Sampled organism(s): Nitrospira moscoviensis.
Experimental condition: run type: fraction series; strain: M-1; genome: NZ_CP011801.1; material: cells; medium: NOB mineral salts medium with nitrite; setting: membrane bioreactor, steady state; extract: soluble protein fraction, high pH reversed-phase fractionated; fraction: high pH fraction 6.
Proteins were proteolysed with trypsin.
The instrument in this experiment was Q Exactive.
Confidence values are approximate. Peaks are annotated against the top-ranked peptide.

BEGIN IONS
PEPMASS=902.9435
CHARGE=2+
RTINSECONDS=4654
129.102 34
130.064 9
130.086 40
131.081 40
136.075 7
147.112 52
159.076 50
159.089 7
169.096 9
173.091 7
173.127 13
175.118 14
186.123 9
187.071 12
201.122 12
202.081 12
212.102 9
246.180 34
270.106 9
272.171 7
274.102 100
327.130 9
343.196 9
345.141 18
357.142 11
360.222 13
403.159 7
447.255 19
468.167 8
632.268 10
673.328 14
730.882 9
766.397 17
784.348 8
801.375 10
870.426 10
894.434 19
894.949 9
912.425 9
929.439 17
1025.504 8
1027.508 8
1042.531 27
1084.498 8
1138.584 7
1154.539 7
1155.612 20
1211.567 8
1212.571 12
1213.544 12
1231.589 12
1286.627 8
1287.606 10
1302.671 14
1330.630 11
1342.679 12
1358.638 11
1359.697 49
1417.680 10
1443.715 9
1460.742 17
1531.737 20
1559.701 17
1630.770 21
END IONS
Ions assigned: none
Putative IDs: no reliable match